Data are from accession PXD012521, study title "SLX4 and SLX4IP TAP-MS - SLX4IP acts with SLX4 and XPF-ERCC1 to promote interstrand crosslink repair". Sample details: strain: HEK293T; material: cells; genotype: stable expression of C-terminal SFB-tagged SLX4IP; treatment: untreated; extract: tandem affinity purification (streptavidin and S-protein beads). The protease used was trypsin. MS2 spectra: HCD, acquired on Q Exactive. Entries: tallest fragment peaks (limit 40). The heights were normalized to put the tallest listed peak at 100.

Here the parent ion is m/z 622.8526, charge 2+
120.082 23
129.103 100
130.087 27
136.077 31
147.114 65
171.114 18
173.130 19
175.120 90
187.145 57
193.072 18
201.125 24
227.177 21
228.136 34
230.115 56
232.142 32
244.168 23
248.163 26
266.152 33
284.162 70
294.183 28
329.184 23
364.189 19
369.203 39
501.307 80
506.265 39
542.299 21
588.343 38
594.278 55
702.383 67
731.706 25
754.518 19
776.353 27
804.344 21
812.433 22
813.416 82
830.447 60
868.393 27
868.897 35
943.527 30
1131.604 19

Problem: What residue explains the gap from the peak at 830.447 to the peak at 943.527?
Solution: Subtraction gives 113.080, which matches the residue mass of leucine or isoleucine (L/I) (113.084).

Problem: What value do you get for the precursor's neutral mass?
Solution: 1243.691 Da; that is (m/z − 1.00728) times 2.

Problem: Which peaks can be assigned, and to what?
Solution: {"y(1) +R": 175.120, "y(7)": 830.447, "y(8) +L": 943.527, "y(10) +ST": 1131.604, "b(2) +IS": 201.125, "y(7)-H2O": 812.433, "y(7)-NH3": 813.416, "b(3)-H2O": 284.162, "a(2)": 173.130}

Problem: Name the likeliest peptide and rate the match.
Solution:
* ISTLDVDRVAR, probable

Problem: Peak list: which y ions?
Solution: y1, y7, y8 and y10.

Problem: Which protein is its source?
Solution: Cilium assembly protein DZIP1L (DZIP1L, Q8IYY4), residues 38 to 48.

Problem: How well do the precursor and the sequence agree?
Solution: The theoretical m/z is 622.8515, which gives an error of +1.8 ppm.

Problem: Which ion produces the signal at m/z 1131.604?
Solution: The ion y(10) gives the peak at m/z 1131.604; it corresponds to the last 10 residues (STLDVDRVAR), charge 1+.